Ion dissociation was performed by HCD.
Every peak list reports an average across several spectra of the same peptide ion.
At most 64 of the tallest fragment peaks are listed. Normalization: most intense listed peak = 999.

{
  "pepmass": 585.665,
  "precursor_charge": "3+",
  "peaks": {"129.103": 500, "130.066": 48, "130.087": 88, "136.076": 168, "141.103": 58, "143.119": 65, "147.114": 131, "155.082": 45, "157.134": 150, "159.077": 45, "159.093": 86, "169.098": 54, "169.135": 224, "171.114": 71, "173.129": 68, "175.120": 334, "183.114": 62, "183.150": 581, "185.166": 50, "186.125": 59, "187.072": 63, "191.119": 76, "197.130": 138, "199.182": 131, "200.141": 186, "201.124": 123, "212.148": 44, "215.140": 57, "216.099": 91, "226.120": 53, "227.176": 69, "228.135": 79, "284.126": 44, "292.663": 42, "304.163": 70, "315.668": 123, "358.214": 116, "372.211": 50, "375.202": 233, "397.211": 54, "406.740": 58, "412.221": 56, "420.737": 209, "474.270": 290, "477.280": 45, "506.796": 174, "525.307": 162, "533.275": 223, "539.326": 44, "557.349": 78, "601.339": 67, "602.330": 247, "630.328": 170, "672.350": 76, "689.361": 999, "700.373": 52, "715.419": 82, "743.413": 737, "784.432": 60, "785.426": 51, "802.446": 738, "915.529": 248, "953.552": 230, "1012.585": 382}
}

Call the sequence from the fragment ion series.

Precursor record: m/z 585.665 | charge 3+ | neutral mass 1753.973 Da.

Starting from water plus a proton (19.018), the y series reads from the C-terminus:
y1 175.120: +156.102 = R
y2 304.163: +129.043 = E
y3 375.202: +71.039 = A
y4 474.270: +99.068 = V
y5 602.330: +128.060 = Q
y6 689.361: +87.031 = S
y7 802.446: +113.085 = L/I
y8 915.529: +113.083 = L/I
y9 1012.585: +97.056 = P
What remains between the final y ion and the whole peptide (MH+)? 742.40 = residues not identified by this step

The b series goes from the N-terminus, and its starting value is a proton (1.007):
b(n) 533.275: +532.268 = residues not identified by this step
b(n) 630.328: +97.053 = P
b(n) 743.413: +113.085 = L/I
b(n) 953.552: +210.139 = a gap that fits L/I + P (order open)

The steps fix <gap 532.268>PLPLLSQVAER, where a mass stands for residues that they leave open. L = Leu or Ile.

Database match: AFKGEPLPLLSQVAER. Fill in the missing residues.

- AFKGE: calculated 532.265, observed 532.268
Total: 1753.973 Da calculated, 1753.973 Da from the precursor.

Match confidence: very strong, 99%
Assigned peaks: y_1 = 175.120; y_2 = 304.163; y_3 = 375.202; y_4 = 474.270; y_5 = 602.330; y_6 = 689.361; y_7 = 802.446; y_8 = 915.529; y_9 = 1012.585; y_9++ = 506.796; b_5 = 533.275; b_6 = 630.328; b_6++ = 315.668; b_7 = 743.413; b_7++ = 372.211; b_8++ = 420.737; b_9 = 953.552; b_9++ = 477.280; y_5-H2O++ = 292.663; y_7-H2O = 784.432; y_7-NH3 = 785.426; b_8-NH3++ = 412.221; b_10-NH3++ = 525.307; a_2 = 191.119; a_7 = 715.419; int(VA-CO) = 143.119; int(GE-CO) = 159.077; int(VA) = 171.114; int(LS-CO) = 173.129; int(LS-H2O) = 183.114; int(KG) = 186.125; int(GE) = 187.072; int(LL-CO) = 199.182; int(QV-CO) = 200.141; int(LS) = 201.124; int(SQ) = 216.099; int(LL) = 227.176; int(QV) = 228.135; int(GEP) = 284.126; int(GEPL) = 397.211; int(PLLSQ) = 539.326